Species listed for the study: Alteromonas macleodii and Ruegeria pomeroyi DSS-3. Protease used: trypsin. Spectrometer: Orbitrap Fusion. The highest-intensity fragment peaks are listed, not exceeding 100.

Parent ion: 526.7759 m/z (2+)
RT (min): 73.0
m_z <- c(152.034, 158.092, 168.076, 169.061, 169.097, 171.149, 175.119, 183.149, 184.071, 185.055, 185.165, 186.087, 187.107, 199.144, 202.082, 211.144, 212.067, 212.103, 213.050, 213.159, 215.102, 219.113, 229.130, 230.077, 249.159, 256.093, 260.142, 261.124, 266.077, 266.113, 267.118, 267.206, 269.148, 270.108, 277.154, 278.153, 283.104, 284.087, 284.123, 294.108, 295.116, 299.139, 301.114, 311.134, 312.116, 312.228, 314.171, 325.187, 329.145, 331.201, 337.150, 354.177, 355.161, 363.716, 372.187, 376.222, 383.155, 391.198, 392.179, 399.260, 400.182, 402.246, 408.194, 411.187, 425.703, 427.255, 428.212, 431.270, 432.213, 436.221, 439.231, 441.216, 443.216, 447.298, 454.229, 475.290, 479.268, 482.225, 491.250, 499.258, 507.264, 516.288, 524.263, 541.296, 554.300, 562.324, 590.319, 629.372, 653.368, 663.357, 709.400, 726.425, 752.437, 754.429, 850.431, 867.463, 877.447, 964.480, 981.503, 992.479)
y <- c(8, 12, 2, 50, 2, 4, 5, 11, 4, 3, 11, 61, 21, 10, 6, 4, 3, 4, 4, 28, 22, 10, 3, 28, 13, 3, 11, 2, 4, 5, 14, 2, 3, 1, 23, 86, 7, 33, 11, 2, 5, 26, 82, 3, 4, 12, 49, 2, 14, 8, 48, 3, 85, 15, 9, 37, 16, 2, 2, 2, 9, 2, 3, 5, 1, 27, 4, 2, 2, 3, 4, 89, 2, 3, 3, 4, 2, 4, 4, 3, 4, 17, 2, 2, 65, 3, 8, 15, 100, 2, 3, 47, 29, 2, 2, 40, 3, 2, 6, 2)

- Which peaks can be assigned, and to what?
    278.15 y2 +MK
  441.22 y3 +Y
  554.30 y4 +L
  653.37 y5 +V
  752.44 y6 +V
  867.46 y7 +D
  981.50 y8 +N
  186.09 b2 +AN
  301.11 b3 +D
  400.18 b4 +V
  260.14 y2-H2O
  261.12 y2-NH3
  850.43 y7-NH3
  964.48 y8-NH3
  168.08 b2-H2O
  169.06 b2-NH3
  283.10 b3-H2O
  284.09 b3-NH3
  383.16 b4-NH3
  482.23 b5-NH3
  158.09 a2
  372.19 a4
  171.15 VV-CO internal
  185.17 VL-CO internal
  187.11 DV-CO internal
  199.14 VV internal
  202.08 ND-CO internal
  213.16 VL internal
  215.10 DV internal
  230.08 ND internal
  249.16 LY-CO internal
  277.15 LY internal
  312.23 VVL internal
  314.17 DVV internal
  329.15 NDV internal
  376.22 VLY internal
  408.19 LYM internal
  427.26 DVVL internal
  428.21 NDVV internal
  475.29 VVLY internal
  507.26 VLYM internal

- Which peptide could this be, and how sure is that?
  1) ANDVVLYMK (confidence 99%)
Probably mixed in: YYPLNNIR, charge 2, m/z 526.78; its peaks: y1 175.12, y3 402.25, y4 516.29, y5 629.37, y6 726.43